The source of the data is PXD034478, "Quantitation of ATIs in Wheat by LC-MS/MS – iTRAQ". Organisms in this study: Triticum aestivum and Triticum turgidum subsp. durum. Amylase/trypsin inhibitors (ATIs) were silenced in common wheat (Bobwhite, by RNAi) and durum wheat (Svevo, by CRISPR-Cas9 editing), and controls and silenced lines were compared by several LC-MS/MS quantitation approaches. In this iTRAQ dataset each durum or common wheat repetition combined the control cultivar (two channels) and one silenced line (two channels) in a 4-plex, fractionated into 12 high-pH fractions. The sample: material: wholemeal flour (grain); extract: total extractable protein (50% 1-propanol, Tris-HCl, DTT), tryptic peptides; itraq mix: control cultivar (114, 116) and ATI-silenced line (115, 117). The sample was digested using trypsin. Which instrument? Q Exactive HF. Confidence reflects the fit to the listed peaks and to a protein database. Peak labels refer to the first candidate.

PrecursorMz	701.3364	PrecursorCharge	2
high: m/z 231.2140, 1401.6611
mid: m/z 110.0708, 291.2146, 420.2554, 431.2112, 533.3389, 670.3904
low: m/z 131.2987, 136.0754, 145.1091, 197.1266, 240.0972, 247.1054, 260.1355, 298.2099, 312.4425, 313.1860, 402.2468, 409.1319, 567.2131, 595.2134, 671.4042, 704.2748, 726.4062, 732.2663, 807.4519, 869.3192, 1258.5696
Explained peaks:
y1 +K[+144.1021] 291.2146
y2 +E 420.2554
y3 +I 533.3389
y4 +H 670.3904
y5 +H 807.4519
b1 +[+144.1021]-D 260.1355
b2 +C[+45.9877] 409.1319
b3 +W 595.2134
b4 +H 732.2663
b5 +H 869.3192
y2-H2O 402.2468
a3 567.2131
a4 704.2748
parent 1401.6611
imm(H) 110.0708
intact tag 145.1091
Proposed sequence: [+144.1021]-DC[+45.9877]WHHIEK[+144.1021] - almost certain, 99%
Chemical formula: C56[13C]6H92N16[15N]2O15S2; Precursor error: +0.7 ppm; Matched intensity: 70%; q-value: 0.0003; Neutral mass: 1400.658 Da